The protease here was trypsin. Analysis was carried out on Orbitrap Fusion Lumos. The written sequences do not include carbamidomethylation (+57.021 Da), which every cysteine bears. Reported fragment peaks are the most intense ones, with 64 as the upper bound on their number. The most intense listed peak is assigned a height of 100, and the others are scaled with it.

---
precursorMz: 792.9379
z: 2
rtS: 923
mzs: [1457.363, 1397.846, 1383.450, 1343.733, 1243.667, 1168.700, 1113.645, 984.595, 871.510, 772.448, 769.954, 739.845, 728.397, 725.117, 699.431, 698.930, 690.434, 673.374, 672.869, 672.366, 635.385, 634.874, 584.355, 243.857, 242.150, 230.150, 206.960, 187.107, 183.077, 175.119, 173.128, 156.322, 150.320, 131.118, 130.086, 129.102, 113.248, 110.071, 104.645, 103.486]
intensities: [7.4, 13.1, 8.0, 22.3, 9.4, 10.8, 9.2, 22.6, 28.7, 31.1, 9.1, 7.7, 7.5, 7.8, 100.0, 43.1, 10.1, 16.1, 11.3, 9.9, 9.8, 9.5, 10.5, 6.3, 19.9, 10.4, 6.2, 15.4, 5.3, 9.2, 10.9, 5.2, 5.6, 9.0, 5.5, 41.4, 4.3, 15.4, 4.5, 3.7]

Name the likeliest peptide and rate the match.
LQTEELVVNKQQR
Confidence: 99%
Runners-up: none

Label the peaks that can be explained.
y1 175.119, y5 673.374, y6 772.448, y7 871.510, y8 984.595, y9 1113.645, y11 1343.733, y11^2 672.366, b2 242.150, y11^2 isotope 672.869

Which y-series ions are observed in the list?
y1, y5, y6, y7, y8, y9 and y11.

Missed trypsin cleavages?
1, namely after K10.

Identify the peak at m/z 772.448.
The peak at m/z 772.448 is the ion y6, which here means the last 6 residues (VNKQQR), charge 1+.